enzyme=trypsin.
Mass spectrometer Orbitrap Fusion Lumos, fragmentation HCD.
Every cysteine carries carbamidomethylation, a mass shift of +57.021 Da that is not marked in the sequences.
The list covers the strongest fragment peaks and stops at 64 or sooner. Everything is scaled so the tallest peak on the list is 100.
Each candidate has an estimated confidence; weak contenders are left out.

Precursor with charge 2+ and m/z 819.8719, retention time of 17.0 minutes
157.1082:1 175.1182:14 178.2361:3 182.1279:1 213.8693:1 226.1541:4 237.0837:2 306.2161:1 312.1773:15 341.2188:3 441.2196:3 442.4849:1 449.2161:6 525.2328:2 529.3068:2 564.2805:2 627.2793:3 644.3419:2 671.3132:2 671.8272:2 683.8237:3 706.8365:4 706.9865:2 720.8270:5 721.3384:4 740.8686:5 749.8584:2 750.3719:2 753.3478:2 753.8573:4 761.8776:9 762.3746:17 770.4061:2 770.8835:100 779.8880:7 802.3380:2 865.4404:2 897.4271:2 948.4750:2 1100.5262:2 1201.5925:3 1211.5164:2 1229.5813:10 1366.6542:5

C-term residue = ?
R (arginine).

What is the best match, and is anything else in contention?
KALS[Phospho]FDNRGEEHR
Probability: 99%
Other candidates: none in contention

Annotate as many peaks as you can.
y1-H2O+ at 157.11 | y1+ at 175.12 | b2-H2O+ at 182.13 | y2+ at 312.18 | y3+ at 441.22 | y7++ at 449.22 | b5-H3PO4+ at 529.31 | b6-H3PO4+ at 644.34 | y11-H3PO4++ at 671.31 | b12-H3PO4++ at 683.82 | y12-H3PO4++ at 706.84 | precursor-H3PO4++ at 770.88 | y7+ at 897.43 | b11-H3PO4+ at 1229.58 | b12-H3PO4+ at 1366.65

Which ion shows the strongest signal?
m/z 770.8835 is assigned as precursor-H3PO4++, that is, the whole peptide after loss of phosphoric acid.

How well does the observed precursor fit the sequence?
Since the calculated m/z is 819.8728, the error works out to -1.2 ppm.

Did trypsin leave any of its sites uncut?
Yes: after K1 and R8 (2 in all).